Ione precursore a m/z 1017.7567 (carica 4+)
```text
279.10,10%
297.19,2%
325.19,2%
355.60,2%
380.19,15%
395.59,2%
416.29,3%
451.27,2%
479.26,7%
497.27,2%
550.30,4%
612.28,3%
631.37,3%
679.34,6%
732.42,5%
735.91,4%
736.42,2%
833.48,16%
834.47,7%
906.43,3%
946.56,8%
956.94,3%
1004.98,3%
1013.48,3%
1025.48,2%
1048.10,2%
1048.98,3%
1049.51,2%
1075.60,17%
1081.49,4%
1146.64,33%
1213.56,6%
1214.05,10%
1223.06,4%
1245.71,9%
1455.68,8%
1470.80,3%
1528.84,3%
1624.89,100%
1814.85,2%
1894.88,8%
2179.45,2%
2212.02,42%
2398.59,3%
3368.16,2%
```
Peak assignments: 1624.89 [y16+], 2212.02 [b20+], 1146.64 [y11+], 1075.60 [y10+], 833.48 [y8+], 380.19 [int(PGPQ)], 279.10 [b2+], 1214.05 [b22-NH3++], 1245.71 [y12+], 1455.68 [b12+], 1894.88 [b17-H2O+], 946.56 [y9+], 479.26 [int(PGPQV)], 1213.56 [b22-H2O++], 732.42 [y7+], 550.30 [int(PGPQVA)], 1081.49 [b9+], 735.91 [y14++], 631.37 [y6+], 612.28 [b5+], 416.29 [y4+], 906.43 [b16++], 1013.48 [b18++], 1004.98 [b18-NH3++], 1470.80 [y14+], 956.94 [b17++], 325.19 [int(PQV)]
Proposed peptides:
- DYVPHPTRDPYNPTSATLADMTPGPQVAEITTSQGVIK, fairly high, 90%
Modifications: none
Precursor mass error: +0.8 ppm
Share of listed intensity explained: 87%
Cleavages seen: 18 of 37
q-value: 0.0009
Protein match: dolichyl-phosphooligosaccharide-protein glycotransferase (NVIE_025270, A0A060HUN4)
Protein positions: 724-761
Organism: Nitrososphaera viennensis

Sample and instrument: Material from Nitrososphaera viennensis EN76 was analysed. The sample: strain: EN76; material: cells; treatment: copper limitation (TETA chelator); time: 13 days; extract: TRIzol protein extract. Digestion: trypsin. MS used: Q Exactive Plus. These are deconvoluted peaks, so an ion of higher charge, the precursor included, can appear at its 1+ m/z.